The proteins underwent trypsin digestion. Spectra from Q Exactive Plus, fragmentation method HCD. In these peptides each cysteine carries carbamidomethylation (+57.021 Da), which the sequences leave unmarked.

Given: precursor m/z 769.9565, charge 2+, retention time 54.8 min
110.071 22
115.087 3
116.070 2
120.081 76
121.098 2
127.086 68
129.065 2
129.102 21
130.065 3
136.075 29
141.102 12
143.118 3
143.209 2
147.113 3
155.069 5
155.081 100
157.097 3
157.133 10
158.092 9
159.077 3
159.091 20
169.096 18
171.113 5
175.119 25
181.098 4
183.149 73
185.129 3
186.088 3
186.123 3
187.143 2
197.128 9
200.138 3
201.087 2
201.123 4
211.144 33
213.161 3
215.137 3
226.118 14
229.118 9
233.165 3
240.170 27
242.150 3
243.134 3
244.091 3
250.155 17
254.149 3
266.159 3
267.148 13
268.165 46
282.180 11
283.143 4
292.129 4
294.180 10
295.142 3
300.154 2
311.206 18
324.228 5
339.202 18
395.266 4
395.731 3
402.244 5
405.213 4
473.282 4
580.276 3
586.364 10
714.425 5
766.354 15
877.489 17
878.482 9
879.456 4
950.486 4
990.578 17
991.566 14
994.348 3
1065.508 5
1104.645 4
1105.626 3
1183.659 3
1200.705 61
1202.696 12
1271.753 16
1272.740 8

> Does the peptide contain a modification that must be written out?
Negative.

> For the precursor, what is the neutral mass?
1537.898 Da, calculated as (m/z − 1.00728) × 2.

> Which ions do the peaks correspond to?
ion	m/z
a2	127.086
int AG	129.065
Y immonium	136.075
int AP-CO	141.102
int GL-CO	143.118
b2	155.081
int IA-CO	157.133
y1-NH3	158.092
int AP	169.096
int GL	171.113
y1	175.119
int PI-CO	183.149
int IA	185.129
int AGG	186.088
int PI	211.144
a3	240.170
int QL	242.150
b3-H2O	250.155
b3	268.165
int PIA	282.180
int YQ	292.129
a4	311.206
int PIL	324.228
b4	339.202
int IAPI	395.266
y4	402.244
int LYQ	405.213
y5	473.282
y6	586.364
y7	714.425
y8	877.489
y9	990.578
y11	1200.705
y12	1271.753

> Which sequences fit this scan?
GPIAPILYQLAGGLR, very high

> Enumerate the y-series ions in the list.
y1, y4, y5, y6, y7, y8, y9, y11 and y12.

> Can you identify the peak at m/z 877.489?
The ion observed at m/z 877.489 is y8. It represents the last 8 residues (YQLAGGLR), charge 1+.